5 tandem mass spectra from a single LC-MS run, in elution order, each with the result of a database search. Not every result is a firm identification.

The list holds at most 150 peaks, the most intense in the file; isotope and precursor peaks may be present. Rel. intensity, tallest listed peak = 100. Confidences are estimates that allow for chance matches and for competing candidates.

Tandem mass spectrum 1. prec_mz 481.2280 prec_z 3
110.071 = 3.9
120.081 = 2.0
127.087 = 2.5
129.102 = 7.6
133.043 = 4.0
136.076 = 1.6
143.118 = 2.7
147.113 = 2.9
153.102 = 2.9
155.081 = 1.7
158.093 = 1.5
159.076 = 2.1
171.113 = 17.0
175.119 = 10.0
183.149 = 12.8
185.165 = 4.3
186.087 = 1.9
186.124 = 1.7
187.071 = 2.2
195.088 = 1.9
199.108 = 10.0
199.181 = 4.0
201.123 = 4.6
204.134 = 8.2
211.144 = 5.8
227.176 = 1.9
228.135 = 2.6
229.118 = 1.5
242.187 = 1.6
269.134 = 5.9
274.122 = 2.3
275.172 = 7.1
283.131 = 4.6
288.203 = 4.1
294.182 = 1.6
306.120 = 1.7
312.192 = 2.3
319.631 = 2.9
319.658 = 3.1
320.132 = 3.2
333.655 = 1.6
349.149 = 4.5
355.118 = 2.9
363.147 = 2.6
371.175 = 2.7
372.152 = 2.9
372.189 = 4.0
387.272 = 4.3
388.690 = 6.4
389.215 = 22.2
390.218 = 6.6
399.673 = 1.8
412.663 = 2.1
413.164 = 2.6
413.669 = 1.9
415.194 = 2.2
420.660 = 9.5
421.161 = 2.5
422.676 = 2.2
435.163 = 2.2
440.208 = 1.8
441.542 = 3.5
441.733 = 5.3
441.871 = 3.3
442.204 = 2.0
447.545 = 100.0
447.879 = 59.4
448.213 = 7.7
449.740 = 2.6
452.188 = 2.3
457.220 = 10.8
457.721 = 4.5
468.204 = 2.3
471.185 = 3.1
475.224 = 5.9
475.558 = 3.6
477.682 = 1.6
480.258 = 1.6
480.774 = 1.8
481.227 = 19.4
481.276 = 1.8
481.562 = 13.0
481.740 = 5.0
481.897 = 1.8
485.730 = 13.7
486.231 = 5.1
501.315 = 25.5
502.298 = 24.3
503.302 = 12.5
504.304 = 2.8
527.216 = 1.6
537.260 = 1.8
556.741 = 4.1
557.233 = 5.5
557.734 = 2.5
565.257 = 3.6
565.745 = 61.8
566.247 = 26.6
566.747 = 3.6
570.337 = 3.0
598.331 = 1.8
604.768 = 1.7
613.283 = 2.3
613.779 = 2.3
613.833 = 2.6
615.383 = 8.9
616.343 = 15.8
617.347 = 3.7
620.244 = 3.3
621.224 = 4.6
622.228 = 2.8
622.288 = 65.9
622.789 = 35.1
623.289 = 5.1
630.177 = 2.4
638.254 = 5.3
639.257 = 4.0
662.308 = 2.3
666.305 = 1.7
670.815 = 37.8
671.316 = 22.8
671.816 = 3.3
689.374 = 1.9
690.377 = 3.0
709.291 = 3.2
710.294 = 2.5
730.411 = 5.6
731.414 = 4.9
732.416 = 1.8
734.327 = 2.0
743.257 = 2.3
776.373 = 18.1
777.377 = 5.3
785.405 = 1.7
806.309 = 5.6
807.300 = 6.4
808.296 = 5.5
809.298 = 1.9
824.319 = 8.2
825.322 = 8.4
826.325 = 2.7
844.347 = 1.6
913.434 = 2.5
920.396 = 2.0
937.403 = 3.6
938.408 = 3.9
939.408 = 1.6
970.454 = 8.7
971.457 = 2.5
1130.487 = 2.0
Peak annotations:
ion	m/z
imm H	110.07
imm C(cam)	133.04
y1-NH3	158.09
a2	171.11
y1	175.12
int. PL-CO	183.15
int. GH	195.09
b2	199.11
int. PL	211.14
int. LC[Carbamidomethyl]	274.12
y2	288.20
b3-H2O	294.18
b3	312.19
b6++	333.66
int. C[Carbamidomethyl]GH	355.12
int. PLC[Carbamidomethyl]	371.18
y3	387.27
y6++	388.69
y10+++	415.19
y11+++	447.55
y11+++ 13C	447.88
y11+++ 13C2	448.21
y7++	457.22
y7++ 13C	457.72
int. LC[Carbamidomethyl]GH	468.20
b8++	471.19
p-H2O+++	475.22
p-H2O+++ 13C	475.56
p+++	481.23
p+++ 13C	481.56
p+++ 13C2	481.90
y8++	485.73
y8++ 13C	486.23
y4	501.32
y9-NH3++	557.23
y9-NH3++ 13C	557.73
int. PLC[Carbamidomethyl]GH	565.26
y9++	565.75
y9++ 13C	566.25
y9++ 13C2	566.75
y5	616.34
y5 13C	617.35
y10++	622.29
y10++ 13C	622.79
y10++ 13C2	623.29
b6	666.31
y11++	670.82
y11++ 13C	671.32
y11++ 13C2	671.82
y6	776.37
y6 13C	777.38
y7	913.43
y8	970.45
y8 13C	971.46
y9	1130.49
Assignment: TPLC[Carbamidomethyl]GHC[Carbamidomethyl]N[Deamidated]NVIR
Reliability: highly likely, 85%
Lower-ranked matches: TPLC[Carbamidomethyl]GHC[Carbamidomethyl]NN[Deamidated]VIR (less likely, 15%)
The peaks do not settle the modification site.
Mods: carbamidomethylation on C4, carbamidomethylation on C7 and deamidation on N8
Formula: C58H96N20O19S2
Explained intensity: 66%

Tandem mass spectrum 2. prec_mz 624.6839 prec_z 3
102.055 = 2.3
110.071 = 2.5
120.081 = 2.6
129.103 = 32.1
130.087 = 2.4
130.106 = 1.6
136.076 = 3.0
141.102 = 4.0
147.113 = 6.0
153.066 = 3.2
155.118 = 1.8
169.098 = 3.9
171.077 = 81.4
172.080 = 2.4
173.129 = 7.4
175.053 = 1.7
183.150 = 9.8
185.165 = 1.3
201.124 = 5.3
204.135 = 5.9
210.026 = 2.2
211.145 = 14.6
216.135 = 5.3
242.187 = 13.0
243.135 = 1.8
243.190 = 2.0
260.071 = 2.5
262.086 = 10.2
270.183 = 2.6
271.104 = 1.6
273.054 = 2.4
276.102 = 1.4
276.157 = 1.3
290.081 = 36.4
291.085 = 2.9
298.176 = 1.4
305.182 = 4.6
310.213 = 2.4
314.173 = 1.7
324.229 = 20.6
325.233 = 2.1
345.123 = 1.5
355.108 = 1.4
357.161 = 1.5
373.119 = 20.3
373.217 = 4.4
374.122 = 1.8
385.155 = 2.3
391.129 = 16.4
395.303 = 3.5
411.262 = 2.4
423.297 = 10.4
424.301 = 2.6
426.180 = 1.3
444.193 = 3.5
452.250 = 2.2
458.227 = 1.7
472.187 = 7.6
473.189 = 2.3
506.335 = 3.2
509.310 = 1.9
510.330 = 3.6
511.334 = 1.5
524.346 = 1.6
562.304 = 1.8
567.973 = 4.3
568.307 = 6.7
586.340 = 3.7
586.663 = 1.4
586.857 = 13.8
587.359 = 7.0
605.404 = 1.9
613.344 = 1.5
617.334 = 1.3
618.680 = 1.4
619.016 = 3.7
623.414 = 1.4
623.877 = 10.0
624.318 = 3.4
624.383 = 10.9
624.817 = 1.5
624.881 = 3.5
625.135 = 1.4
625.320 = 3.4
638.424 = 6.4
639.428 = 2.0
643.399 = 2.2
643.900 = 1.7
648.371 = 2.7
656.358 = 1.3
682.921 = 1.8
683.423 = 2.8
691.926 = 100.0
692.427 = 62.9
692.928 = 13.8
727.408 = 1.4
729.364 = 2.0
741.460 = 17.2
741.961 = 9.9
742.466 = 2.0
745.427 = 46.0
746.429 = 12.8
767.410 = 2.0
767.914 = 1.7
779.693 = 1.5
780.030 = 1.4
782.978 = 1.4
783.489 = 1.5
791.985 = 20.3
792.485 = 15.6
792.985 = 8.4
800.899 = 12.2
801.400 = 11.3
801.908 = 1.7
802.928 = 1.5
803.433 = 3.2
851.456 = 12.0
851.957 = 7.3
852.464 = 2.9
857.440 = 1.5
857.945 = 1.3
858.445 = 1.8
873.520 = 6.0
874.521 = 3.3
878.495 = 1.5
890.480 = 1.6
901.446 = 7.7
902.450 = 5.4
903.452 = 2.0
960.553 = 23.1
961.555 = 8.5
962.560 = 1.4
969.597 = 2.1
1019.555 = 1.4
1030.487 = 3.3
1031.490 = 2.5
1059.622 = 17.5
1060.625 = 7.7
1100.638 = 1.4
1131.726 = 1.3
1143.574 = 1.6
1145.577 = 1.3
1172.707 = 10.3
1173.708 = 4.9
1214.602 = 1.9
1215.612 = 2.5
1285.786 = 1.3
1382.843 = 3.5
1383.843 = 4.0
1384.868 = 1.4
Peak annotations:
ion	m/z
imm F	120.08
y1-H2O	129.10
y1-NH3	130.09
y1-H2O 13C	130.11
y1	147.11
int. TV-CO	173.13
int. PI-CO	183.15
int. TV	201.12
y2	204.14
int. PI	211.15
int. SK	216.14
a2	262.09
b2	290.08
b2 13C	291.09
int. TVP	298.18
y3	305.18
int. VPI	310.21
int. PIL	324.23
int. PIL 13C	325.23
b3-H2O	373.12
y7++	373.22
b3-H2O 13C	374.12
b3	391.13
int. TVPI	411.26
int. VPIL	423.30
int. VPIL 13C	424.30
y4	452.25
b4-H2O	472.19
b4-H2O 13C	473.19
int. PILVS	510.33
int. PILVS 13C	511.33
y11++	586.86
y11++ 13C	587.36
p-H2O+++	618.68
int. PILVSK	638.42
int. PILVSK 13C	639.43
y12++	643.40
y12++ 13C	643.90
y6	648.37
y13-H2O++	682.92
y13-H2O++ 13C	683.42
y13++	691.93
y13++ 13C	692.43
y13++ 13C2	692.93
y14++	741.46
y14++ 13C	741.96
y14++ 13C2	742.47
y7	745.43
y7 13C	746.43
y15-H2O++	782.98
y15++	791.99
y15++ 13C	792.49
y15++ 13C2	792.99
y8	873.52
y8 13C	874.52
y9	960.55
y9 13C	961.56
y9 13C2	962.56
y10	1059.62
y10 13C	1060.63
y11	1172.71
y11 13C	1173.71
y12	1285.79
y13	1382.84
y13 13C	1383.84
Assignment: [Carbamyl]-DMTVPILVSKPPVFTGK
Reliability: almost certain, 99%
Lower-ranked matches: none in contention
Mods: carbamylation on the N-terminus
Formula: C86H142N20O24S
Explained intensity: 68%

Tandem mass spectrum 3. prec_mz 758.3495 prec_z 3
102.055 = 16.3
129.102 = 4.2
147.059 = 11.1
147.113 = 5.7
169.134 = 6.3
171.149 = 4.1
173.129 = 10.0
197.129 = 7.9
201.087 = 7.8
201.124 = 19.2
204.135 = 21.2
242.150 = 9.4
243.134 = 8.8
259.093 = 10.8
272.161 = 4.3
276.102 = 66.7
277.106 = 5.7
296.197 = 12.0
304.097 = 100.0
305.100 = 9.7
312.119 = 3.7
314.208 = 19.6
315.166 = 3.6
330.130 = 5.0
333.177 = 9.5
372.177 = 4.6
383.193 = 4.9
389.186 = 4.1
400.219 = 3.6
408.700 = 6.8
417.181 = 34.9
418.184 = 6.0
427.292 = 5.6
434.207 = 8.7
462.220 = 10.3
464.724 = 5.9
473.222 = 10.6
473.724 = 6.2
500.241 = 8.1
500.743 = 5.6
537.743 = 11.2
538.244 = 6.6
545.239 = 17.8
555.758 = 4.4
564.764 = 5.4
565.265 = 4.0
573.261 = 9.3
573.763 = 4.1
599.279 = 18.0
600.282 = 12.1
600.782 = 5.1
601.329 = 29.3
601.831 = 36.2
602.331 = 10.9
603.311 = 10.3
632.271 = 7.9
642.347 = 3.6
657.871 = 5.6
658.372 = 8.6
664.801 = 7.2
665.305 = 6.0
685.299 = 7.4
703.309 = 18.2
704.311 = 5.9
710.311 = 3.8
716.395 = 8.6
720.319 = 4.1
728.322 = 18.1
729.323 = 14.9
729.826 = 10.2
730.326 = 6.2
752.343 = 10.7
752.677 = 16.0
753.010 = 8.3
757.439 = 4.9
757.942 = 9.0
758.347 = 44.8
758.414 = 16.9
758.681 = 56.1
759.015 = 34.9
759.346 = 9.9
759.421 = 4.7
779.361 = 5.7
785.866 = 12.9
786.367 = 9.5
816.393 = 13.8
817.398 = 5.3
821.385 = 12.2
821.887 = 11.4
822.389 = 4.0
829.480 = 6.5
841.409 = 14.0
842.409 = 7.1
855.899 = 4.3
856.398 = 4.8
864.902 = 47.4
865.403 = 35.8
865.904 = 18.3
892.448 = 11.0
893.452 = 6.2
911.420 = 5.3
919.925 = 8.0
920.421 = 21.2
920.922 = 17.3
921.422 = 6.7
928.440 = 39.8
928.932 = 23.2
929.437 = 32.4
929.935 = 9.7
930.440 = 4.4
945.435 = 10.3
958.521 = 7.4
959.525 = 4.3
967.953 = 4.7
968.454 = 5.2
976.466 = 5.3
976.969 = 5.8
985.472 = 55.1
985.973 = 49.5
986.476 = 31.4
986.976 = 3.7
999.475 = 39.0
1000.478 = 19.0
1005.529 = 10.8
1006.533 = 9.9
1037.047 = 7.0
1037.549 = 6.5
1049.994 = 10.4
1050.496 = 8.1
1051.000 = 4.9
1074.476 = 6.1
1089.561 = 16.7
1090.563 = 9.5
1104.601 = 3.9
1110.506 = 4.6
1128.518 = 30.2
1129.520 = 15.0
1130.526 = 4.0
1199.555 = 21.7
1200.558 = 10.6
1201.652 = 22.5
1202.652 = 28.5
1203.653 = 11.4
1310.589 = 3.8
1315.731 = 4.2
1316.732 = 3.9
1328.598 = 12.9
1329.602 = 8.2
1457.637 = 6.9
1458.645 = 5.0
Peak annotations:
ion	m/z
imm E	102.06
y1-H2O	129.10
a1	147.06
y1	147.11
int. SL-CO	173.13
int. EA	201.09
int. SL	201.12
y2	204.14
int. LQ	242.15
int. EL	243.13
int. EE	259.09
int. SAL	272.16
a2	276.10
a2 13C	277.11
b2	304.10
b2 13C	305.10
int. EEA-H2O	312.12
y3-H2O	315.17
int. EEA	330.13
y3	333.18
int. LEE	372.18
a3	389.19
int. LQSA	400.22
b3	417.18
b3 13C	418.18
y4	462.22
y8++	464.72
y9++	500.24
y9++ 13C	500.74
b4	545.24
y10-H2O++	555.76
y10++	564.76
y10++ 13C	565.27
y5	599.28
y5 13C	600.28
b5	632.27
y12++	664.80
y12++ 13C	665.31
b6-H2O	685.30
b6	703.31
b6 13C	704.31
y6-H2O	710.31
y13-H2O++	720.32
y6	728.32
y6 13C	729.32
y6 13C2	730.33
p-H2O+++	752.34
p-H2O+++ 13C	752.68
p-H2O+++ 13C2	753.01
p+++	758.35
p+++ 13C	758.68
p+++ 13C2	759.02
p+++ 13C3	759.35
y14++	785.87
y14++ 13C	786.37
b7	816.39
b7 13C	817.40
y15++	821.39
y15++ 13C	821.89
y15++ 13C2	822.39
y7	841.41
y7 13C	842.41
y16-H2O++	855.90
y16-H2O++ 13C	856.40
y16++	864.90
y16++ 13C	865.40
y16++ 13C2	865.90
y8-NH3	911.42
y17-H2O++	919.93
y17-NH3++	920.42
y17-NH3++ 13C	920.92
y17-NH3++ 13C2	921.42
y8	928.44
y8 13C	929.44
y8 13C2	930.44
b8	945.44
y18-H2O++	976.47
y18-H2O++ 13C	976.97
y18++	985.47
y18++ 13C	985.97
y18++ 13C2	986.48
y18++ 13C3	986.98
y9	999.48
y9 13C	1000.48
y19++	1049.99
y19++ 13C	1050.50
y19++ 13C2	1051.00
b9	1074.48
y10-H2O	1110.51
y10	1128.52
y10 13C	1129.52
y10 13C2	1130.53
y11	1199.56
y11 13C	1200.56
y12-H2O	1310.59
y12	1328.60
y12 13C	1329.60
y13	1457.64
y13 13C	1458.65
Assignment: [Carbamyl]-MELQSALEEAEASLEHEEGK
Reliability: almost certain, 99%
Lower-ranked matches: none in contention
Mods: carbamylation on the N-terminus
Formula: C93H149N25O39S
Explained intensity: 74%

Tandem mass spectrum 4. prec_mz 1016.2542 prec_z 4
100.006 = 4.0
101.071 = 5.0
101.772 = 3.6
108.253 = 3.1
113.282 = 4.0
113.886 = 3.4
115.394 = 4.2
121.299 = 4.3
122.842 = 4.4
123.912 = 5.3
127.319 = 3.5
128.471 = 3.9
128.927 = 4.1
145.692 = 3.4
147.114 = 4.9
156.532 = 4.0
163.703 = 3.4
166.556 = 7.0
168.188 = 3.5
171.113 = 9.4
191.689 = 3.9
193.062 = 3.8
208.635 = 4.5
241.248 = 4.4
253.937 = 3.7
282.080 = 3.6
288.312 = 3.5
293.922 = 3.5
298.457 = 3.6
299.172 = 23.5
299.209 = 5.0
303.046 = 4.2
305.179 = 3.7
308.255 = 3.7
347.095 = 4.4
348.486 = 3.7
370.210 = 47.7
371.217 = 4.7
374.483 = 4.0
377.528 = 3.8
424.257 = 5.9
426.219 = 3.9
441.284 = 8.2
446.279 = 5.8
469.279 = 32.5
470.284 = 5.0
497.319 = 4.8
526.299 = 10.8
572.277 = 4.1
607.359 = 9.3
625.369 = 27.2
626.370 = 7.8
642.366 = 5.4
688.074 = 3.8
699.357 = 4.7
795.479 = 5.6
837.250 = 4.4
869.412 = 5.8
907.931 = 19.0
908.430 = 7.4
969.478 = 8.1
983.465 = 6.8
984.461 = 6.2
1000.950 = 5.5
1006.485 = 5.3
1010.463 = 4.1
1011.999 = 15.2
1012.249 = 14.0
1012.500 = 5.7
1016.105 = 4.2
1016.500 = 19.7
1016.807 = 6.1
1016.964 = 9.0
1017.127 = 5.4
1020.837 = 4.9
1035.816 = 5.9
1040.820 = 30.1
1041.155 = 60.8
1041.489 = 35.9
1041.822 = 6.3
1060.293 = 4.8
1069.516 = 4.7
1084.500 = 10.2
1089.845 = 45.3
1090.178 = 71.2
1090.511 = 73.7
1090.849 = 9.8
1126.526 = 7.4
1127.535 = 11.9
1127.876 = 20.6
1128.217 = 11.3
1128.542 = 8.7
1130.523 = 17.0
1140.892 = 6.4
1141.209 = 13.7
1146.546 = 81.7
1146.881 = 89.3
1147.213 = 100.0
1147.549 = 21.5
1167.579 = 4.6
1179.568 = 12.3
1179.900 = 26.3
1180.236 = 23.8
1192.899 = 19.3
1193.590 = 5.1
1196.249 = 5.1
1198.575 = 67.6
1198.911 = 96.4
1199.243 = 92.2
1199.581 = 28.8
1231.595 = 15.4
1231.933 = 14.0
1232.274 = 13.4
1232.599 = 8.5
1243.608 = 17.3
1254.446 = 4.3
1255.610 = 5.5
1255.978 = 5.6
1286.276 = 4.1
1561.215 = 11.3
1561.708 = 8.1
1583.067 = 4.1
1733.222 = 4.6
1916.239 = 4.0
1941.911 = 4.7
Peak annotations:
ion	m/z
imm Q	101.07
y1	147.11
b2	171.11
b3	299.17
y3-H2O	299.21
b4	370.21
b4 13C	371.22
a5	441.28
b5	469.28
b5 13C	470.28
b6	526.30
b7-H2O	607.36
b7	625.37
b7 13C	626.37
b9	795.48
y8	869.41
y16++	907.93
y16++ 13C	908.43
y9	983.47
y9 13C	984.46
p-NH3++++	1012.00
p-NH3++++ 13C	1012.25
p-NH3++++ 13C2	1012.50
y27+++	1040.82
y27+++ 13C	1041.16
y27+++ 13C2	1041.49
y27+++ 13C3	1041.82
y28+++	1089.85
y28+++ 13C	1090.18
y28+++ 13C2	1090.51
y28+++ 13C3	1090.85
y29+++	1127.54
y29+++ 13C	1127.88
y29+++ 13C2	1128.22
y29+++ 13C3	1128.54
y10	1130.52
y30+++	1146.55
y30+++ 13C	1146.88
y30+++ 13C2	1147.21
y30+++ 13C3	1147.55
y31+++	1179.57
y31+++ 13C	1179.90
y31+++ 13C2	1180.24
y32+++	1198.58
y32+++ 13C	1198.91
y32+++ 13C2	1199.24
y32+++ 13C3	1199.58
y33+++	1231.60
y33+++ 13C	1231.93
y33+++ 13C2	1232.27
y33+++ 13C3	1232.60
y11	1243.61
Assignment: GLQAVGVGIFPNLGLVNHDC[Carbamidomethyl]WPNC[Carbamidomethyl]TVIFNN[Deamidated]GNHEAVK
Reliability: more likely than not, 70%
Lower-ranked matches: GLQAVGVGIFPNLGLVNHDC[Carbamidomethyl]WPNC[Carbamidomethyl]TVIFNNGN[Deamidated]HEAVK (less likely, 15%)
The peaks do not settle the modification site.

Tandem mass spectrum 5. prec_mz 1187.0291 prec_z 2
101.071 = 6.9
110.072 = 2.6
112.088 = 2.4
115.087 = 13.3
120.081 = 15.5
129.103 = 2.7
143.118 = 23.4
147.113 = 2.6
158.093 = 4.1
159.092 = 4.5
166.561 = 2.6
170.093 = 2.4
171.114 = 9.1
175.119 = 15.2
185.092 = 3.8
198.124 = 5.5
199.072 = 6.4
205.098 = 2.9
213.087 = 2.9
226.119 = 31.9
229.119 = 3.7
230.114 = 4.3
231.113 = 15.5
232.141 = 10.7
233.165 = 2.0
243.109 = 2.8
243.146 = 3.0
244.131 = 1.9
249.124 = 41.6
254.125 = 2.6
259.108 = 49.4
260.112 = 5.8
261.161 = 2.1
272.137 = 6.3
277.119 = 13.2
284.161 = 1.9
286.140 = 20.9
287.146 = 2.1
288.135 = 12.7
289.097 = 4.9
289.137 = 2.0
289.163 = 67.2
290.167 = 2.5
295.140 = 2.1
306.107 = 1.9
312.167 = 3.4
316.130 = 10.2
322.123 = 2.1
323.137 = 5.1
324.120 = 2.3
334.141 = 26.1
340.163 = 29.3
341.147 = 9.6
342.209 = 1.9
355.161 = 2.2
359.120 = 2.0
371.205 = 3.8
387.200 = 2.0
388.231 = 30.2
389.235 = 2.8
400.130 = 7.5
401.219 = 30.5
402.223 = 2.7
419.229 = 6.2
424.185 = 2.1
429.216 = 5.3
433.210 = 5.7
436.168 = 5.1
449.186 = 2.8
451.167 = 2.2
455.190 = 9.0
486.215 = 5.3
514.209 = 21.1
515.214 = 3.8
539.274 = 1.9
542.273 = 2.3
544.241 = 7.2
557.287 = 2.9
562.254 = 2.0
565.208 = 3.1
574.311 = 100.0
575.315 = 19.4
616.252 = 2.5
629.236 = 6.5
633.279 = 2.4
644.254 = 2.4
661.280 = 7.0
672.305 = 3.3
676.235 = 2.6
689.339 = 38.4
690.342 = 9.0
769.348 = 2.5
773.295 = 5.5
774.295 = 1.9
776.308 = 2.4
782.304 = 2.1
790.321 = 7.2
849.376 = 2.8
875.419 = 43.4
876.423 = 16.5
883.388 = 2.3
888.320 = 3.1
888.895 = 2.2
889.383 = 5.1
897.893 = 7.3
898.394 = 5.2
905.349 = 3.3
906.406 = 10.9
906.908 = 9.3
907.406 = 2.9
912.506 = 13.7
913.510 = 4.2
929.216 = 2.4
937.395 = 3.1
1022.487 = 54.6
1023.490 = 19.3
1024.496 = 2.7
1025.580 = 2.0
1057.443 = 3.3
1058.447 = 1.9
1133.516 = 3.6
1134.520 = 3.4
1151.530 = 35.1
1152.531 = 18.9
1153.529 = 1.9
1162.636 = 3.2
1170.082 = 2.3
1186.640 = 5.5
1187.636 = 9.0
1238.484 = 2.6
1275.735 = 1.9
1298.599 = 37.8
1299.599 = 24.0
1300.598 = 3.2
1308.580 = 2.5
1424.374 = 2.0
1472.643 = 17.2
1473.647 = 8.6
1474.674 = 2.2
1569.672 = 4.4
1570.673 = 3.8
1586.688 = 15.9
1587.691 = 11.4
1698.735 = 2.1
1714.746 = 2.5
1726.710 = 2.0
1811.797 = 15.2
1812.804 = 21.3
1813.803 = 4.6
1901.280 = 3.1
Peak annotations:
ion	m/z
imm Q	101.07
imm R-NH3	112.09
imm F	120.08
int. GI-CO	143.12
y1-NH3	158.09
imm W	159.09
int. GI	171.11
y1	175.12
int. DP-CO	185.09
int. PQ-CO	198.12
int. FG	205.10
int. DP	213.09
int. PQ	226.12
int. ID	229.12
y2	232.14
int. QN	243.11
int. FE-CO	249.12
int. FE-H2O	259.11
int. FE-H2O 13C	260.11
y3-NH3	272.14
int. FE	277.12
int. GID	286.14
int. GID 13C	287.15
y3	289.16
y3 13C	290.17
int. PQN	340.16
int. DPQ	341.15
y4-NH3	371.21
y4	388.23
y4 13C	389.24
int. FEF	424.19
int. FGID	433.21
int. FWD	449.19
int. DPQN	455.19
y5-NH3	557.29
y5	574.31
y5 13C	575.32
y6	689.34
y6 13C	690.34
y7	875.42
y7 13C	876.42
y8	1022.49
y8 13C	1023.49
y8 13C2	1024.50
b9-H2O	1057.44
b9-H2O 13C	1058.45
y9-H2O	1133.52
y9-H2O 13C	1134.52
y9	1151.53
y9 13C	1152.53
y9 13C2	1153.53
y10	1298.60
y10 13C	1299.60
y10 13C2	1300.60
Assignment: [Carbamyl]-EFGIDPQNMFEFWDWVGGR
Reliability: almost certain, 98%
Lower-ranked matches: none in contention
Mods: carbamylation on the N-terminus
Formula: C110H145N27O31S
Explained intensity: 63%

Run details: Sample from Homo sapiens. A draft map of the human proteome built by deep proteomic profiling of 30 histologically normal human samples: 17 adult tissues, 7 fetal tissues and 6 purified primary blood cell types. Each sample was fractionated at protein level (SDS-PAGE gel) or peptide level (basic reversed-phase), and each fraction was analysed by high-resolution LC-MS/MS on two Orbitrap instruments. Cleaved with trypsin. MS/MS fragmentation: HCD.